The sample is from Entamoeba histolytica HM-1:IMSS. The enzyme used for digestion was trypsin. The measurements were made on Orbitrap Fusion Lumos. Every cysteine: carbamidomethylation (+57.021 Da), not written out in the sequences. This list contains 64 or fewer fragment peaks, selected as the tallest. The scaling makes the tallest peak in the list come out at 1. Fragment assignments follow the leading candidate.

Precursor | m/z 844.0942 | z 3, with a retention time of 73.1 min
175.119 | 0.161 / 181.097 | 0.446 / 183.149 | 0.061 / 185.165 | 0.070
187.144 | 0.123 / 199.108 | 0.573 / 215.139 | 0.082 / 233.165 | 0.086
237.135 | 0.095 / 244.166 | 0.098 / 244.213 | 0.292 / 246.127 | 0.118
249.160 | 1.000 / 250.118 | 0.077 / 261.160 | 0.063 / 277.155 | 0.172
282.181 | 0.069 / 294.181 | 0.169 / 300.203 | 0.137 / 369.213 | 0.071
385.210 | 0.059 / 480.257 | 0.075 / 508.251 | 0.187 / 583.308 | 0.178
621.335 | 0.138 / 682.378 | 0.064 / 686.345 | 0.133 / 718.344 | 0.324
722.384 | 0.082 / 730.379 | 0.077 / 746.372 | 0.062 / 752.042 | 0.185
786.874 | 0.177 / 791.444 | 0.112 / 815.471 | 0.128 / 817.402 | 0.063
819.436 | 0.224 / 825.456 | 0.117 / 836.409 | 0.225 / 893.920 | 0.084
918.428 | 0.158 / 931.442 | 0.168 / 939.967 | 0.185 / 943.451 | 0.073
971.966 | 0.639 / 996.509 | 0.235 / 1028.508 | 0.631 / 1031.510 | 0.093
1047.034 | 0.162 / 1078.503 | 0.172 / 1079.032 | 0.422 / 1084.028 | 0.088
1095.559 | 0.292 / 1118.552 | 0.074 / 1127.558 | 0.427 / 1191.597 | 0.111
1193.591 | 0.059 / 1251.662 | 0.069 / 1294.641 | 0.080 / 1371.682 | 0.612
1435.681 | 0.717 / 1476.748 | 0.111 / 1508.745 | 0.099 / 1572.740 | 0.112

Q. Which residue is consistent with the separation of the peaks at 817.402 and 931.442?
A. Observed difference: 114.040. Matching residue: asparagine (N). Residue mass: 114.043.

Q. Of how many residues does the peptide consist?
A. The peptide has 22 residues.

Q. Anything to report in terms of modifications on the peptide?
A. Yes, namely oxidation on M12.

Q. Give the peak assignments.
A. 175.119 is y1, 817.402 is y7, 931.442 is y8, 1078.503 is y9, 1191.597 is y10, 1435.681 is y12, 718.344 is y12(2+), 1572.740 is y13, 786.874 is y13(2+), 836.409 is y14(2+), 893.920 is y15(2+), 943.451 is y16(2+), 971.966 is y17(2+), 1028.508 is y18(2+), 1079.032 is y19(2+), 1127.558 is y20(2+), 752.042 is y20(3+), 277.155 is b2, 1371.682 is y12-CH4SO, 686.345 is y12-CH4SO(2+), 1508.745 is y13-CH4SO, 939.967 is y17-CH4SO(2+), 996.509 is y18-CH4SO(2+), 1047.034 is y19-CH4SO(2+), 1095.559 is y20-CH4SO(2+), 1118.552 is y20-H2O(2+), 249.160 is a2, 181.097 is internal PT-H2O, 187.144 is internal TI-CO, 199.108 is internal PT, 215.139 is internal TI, 233.165 is internal LF-CO, 237.135 is internal VH, 261.160 is internal LF, 369.213 is internal PTIG, 385.210 is internal IGVD, 583.308 is internal PTIGVD

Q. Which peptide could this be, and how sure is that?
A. YIPTIGVDVHPM[Oxidation]LFNTNCGPIR [0.99]